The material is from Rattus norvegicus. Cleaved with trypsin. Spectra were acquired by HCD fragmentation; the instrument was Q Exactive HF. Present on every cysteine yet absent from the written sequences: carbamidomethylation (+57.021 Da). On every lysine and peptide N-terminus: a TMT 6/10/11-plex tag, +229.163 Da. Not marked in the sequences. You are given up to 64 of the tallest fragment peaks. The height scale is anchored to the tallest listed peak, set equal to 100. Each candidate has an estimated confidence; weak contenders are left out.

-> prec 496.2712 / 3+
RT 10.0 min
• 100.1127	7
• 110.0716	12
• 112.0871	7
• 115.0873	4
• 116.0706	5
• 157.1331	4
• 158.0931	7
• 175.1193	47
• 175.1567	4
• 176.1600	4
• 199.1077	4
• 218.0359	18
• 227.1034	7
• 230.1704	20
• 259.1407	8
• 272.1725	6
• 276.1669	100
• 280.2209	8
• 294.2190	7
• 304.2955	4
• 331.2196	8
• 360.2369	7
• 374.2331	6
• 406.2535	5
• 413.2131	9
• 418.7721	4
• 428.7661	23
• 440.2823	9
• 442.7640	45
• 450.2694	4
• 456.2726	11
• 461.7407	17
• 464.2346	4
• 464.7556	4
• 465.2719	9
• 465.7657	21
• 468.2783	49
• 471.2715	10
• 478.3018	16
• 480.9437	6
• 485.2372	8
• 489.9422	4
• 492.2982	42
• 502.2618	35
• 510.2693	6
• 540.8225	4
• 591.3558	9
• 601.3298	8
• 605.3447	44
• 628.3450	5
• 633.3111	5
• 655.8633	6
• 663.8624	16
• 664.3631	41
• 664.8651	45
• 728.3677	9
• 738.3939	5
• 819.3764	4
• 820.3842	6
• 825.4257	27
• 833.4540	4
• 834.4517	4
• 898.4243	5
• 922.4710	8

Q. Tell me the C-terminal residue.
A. R (arginine).

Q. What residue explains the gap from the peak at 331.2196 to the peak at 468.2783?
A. Between the peaks lies a gap of 137.0587, matching histidine (H), for which the residue mass is 137.0589.

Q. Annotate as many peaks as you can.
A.
* 175.1193 = y1 +R
* 471.2715 = y4 +PQA
* 728.3677 = y7 +GAE
* 825.4257 = y8 +P
* 413.2131 = y8 2+
* 922.4710 = y9 +P
* 461.7407 = y9 2+
* 510.2693 = y10 2+ +P
* 331.2196 = b1 +T
* 468.2783 = b2 +H
* 158.0931 = y1-NH3
* 450.2694 = b2-H2O
* 440.2823 = a2
* 110.0716 = imm H
* 112.0871 = imm R-NH3
* 230.1704 = cleaved tag

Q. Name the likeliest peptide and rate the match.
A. THPPPGAEPQAR
Conf.: near certain
Likely also present: KCHVPETR, charge 3, m/z 495.62; its peaks: y2 276.1669, y4 502.2618, y5 601.3298, y6 738.3939, y7 898.4243